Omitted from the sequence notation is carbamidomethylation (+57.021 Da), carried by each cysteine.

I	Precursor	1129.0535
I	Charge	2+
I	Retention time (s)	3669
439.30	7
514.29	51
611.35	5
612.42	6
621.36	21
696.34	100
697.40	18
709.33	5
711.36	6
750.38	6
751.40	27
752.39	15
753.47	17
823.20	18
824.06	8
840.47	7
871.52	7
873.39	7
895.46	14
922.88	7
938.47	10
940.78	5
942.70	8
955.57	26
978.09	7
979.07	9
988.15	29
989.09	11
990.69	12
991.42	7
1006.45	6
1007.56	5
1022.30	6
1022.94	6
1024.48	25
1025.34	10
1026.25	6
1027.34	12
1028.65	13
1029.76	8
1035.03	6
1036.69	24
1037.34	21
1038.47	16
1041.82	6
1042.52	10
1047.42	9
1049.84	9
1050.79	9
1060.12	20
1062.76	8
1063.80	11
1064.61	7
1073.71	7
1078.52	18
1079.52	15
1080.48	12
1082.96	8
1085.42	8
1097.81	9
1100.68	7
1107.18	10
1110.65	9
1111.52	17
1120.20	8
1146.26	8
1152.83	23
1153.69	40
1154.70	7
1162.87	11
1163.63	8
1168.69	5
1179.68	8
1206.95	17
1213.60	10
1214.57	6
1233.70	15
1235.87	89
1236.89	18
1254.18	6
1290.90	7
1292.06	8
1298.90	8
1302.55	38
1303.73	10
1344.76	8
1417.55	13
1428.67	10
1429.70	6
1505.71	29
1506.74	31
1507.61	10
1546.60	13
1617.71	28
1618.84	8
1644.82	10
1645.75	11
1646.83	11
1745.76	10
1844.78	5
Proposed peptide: LVTVVKAEDYDEGENGRVTY, probability 0.99
Modified residues: none | Chemical formula: C98H153N25O36 | Bonds covered: 11 of 19 | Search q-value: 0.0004 | Protein match: Protocadherin-19 (PCDH19, Q8TAB3) | Position in protein: 586-605 | Neutral mass: 2256.092 Da
Fragment ions:
709.33: y6
895.46: y8
1024.48: y9
1302.55: y11
1417.55: y12
1546.60: y13
1617.71: y14
1745.76: y15
873.39: y15(2+)
1844.78: y16
922.88: y16(2+)
1022.94: y18(2+)
711.36: b7
840.47: b8
955.57: b9
1233.70: b11
988.15: b18(2+)
1006.45: y9-18
1100.68: b10-18
1344.76: b12-18
1644.82: b15-18
612.42: a6
938.47: b9-17 or b17(2+)
1120.20: precursor-18(2+)
1025.34: y9 13C
1303.73: y11 13C
1618.84: y14 13C

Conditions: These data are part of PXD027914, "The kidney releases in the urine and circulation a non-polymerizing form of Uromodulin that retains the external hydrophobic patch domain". Sample: Homo sapiens. Conditions of this sample: method: Orbitrap Fusion Lumos, chymotrypsin digest, CID. Proteins were proteolysed with chymotrypsin. Fragmentation: CID. Fragment tolerance: 0.5 m/z.